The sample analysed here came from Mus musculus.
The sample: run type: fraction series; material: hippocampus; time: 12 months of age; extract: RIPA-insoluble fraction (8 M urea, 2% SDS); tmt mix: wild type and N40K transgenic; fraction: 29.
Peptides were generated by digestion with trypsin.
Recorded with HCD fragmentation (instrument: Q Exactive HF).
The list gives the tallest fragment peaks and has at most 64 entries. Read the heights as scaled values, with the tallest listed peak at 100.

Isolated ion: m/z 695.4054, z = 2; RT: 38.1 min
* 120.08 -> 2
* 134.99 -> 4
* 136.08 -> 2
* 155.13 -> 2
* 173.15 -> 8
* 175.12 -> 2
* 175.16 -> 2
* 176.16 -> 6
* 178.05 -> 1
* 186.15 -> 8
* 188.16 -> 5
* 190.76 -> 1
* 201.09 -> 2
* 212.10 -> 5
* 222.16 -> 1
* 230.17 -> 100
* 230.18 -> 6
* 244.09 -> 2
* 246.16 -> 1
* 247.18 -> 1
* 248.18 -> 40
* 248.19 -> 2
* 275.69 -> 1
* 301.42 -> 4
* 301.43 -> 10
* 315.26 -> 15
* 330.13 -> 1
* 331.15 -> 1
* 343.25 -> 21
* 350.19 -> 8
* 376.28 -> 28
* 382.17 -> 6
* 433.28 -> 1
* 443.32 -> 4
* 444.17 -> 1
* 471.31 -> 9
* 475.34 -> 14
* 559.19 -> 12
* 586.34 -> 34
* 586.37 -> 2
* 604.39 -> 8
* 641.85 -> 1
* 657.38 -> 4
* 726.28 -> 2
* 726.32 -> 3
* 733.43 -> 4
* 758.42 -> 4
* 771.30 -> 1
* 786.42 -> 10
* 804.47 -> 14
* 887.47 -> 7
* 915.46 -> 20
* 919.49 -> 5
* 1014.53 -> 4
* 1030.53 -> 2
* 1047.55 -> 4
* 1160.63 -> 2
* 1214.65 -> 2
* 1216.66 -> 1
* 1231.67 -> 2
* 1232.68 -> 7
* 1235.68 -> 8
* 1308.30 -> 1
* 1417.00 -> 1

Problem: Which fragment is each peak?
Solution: 201.09 internal-AE, 230.17 tag ion, 244.09 internal-QD, 315.26 a1, 330.13 internal-AEE, 343.25 b1, 376.28 y1, 443.32 a2, 444.17 internal-QDAE, 471.31 b2, 475.34 y2, 586.34 b3, 604.39 y3, 657.38 b4, 733.43 y4, 758.42 a5, 786.42 b5, 804.47 y5, 887.47 a6, 915.46 b6, 919.49 y6, 1014.53 b7, 1030.53 y7-NH3, 1047.55 y7

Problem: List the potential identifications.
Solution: (tmt)-LQDAEEVK(tmt) (confidence 99%)

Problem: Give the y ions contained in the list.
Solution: y1, y2, y3, y4, y5, y6 and y7.

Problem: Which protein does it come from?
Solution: Kinesin heavy chain isoform 5C (Kif5c, P28738), residues 692 to 699 (other genes whose proteins hold it: 2).